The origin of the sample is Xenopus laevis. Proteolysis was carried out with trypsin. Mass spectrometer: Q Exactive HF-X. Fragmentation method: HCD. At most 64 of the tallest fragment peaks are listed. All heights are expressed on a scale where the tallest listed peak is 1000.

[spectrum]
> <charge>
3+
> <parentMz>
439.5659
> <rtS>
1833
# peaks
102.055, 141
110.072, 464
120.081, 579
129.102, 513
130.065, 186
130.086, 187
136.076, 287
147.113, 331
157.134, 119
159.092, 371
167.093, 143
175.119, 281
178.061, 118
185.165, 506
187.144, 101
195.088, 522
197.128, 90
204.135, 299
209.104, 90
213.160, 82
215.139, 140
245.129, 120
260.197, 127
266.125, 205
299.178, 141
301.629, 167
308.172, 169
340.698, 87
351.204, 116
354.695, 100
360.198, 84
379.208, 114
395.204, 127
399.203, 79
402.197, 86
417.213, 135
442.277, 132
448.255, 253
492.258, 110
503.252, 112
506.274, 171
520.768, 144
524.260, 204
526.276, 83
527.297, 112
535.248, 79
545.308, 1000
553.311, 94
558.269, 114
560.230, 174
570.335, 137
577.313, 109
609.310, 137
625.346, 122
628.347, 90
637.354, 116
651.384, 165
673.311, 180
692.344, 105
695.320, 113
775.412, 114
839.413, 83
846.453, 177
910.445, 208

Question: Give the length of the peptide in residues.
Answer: 12 residues long.

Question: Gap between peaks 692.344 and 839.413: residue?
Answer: Between the peaks lies a gap of 147.069, matching phenylalanine (F), for which the residue mass is 147.068.

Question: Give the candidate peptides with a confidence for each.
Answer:
1. VLGHAFM(ox)PPFGK (0.99)

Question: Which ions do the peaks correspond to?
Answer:
- 147.113: y1
- 204.135: y2
- 351.204: y3
- 448.255: y4
- 545.308: y5
- 692.344: y6
- 839.413: y7
- 910.445: y8
- 524.260: y9²⁺
- 609.310: y11²⁺
- 213.160: b2
- 625.346: b6
- 129.102: y1-H2O
- 130.086: y1-NH3
- 628.347: y6-CH4SO
- 775.412: y7-CH4SO
- 846.453: y8-CH4SO
- 492.258: y9-CH4SO²⁺
- 577.313: y11-CH4SO²⁺
- 185.165: a2
- 266.125: int GHA
- 308.172: int LGH
- 379.208: int LGHA
- 399.203: int PPFG
- 110.072: H immonium
- 120.081: F immonium

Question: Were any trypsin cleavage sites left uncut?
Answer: There are none.

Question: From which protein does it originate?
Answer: Matrix metalloproteinase-18-like (LOC108699276, A0A1L8FB35), residues 227 to 238.